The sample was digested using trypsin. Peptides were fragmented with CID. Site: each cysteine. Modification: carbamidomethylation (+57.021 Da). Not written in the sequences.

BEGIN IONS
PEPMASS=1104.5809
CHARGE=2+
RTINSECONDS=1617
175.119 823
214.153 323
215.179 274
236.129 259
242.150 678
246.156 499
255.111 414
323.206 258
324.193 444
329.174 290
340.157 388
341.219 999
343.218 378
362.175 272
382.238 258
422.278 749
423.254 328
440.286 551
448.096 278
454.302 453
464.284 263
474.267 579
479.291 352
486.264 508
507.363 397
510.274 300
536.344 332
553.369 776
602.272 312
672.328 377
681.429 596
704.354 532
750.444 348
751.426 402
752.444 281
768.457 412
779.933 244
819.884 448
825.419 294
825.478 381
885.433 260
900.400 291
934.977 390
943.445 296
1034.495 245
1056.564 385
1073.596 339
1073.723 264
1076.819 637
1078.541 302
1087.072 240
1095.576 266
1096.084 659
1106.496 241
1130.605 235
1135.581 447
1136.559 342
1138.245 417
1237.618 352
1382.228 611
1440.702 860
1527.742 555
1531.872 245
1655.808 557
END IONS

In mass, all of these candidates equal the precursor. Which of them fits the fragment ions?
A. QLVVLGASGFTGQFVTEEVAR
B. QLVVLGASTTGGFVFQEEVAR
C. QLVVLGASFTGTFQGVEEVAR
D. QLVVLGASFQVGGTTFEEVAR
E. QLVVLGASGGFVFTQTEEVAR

A
Matched b and y ions: 18 for A, 12 for B, 14 for C, 12 for D and 14 for E.

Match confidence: 99%
Interpreted peaks: 175.12 is y1, 246.16 is y2, 474.27 is y4, 704.35 is y6, 1078.54 is y9, 1135.58 is y10, 1440.70 is y13, 1527.74 is y14, 1655.81 is y16, 242.15 is b2, 341.22 is b3, 440.29 is b4, 553.37 is b5, 681.43 is b7, 768.46 is b8, 825.48 is b9, 1073.60 is b11, 1130.61 is b12, 819.88 is y16-NH3^2, 323.21 is b3-H2O, 324.19 is b3-NH3, 422.28 is b4-H2O, 423.25 is b4-NH3, 536.34 is b5-NH3, 750.44 is b8-H2O, 751.43 is b8-NH3, 1056.56 is b11-NH3, 214.15 is a2, 1095.58 is parent-H2O^2, 1096.08 is parent-NH3^2